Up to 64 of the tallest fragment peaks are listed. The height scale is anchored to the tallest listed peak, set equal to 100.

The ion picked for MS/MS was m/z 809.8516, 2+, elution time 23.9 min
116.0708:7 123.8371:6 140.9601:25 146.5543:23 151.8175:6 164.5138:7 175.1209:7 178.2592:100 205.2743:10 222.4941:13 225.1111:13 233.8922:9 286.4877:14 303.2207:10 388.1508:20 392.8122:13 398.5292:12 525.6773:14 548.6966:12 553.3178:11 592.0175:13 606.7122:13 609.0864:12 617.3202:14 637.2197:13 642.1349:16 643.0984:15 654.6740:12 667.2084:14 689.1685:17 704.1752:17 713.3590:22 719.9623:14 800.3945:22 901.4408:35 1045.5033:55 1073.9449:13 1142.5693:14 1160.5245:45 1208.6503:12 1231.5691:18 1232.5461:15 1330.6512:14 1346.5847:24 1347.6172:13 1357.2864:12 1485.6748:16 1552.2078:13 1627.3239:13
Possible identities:
1. SGQDADGSTSPRSQEP - high
Modified residues: none; Formula: C62H99N21O30; Mass error: +1.2 ppm; Bond coverage: 8 of 15; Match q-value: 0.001; Protein match: Megakaryocyte-associated tyrosine-protein kinase (MATK, P42679); Residues: 492-507; Residues the ladder does not order: S1-Q3, G7-S8, P11-E15
Peak labels:
m/z 116.07: y1+
m/z 713.36: y6+
m/z 800.39: y7+
m/z 901.44: y8+
m/z 1045.50: y10+
m/z 1160.52: y11+
m/z 1231.57: y12+
m/z 1346.58: y13+
m/z 388.15: b4+

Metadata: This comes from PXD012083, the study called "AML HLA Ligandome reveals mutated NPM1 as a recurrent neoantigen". The sample was prepared from Homo sapiens. Conditions of this sample: clinical group: acute myeloid leukemia; extract: HLA-bound peptides (immunoprecipitation). No protease was used to prepare these peptides. Fragmentation used: HCD.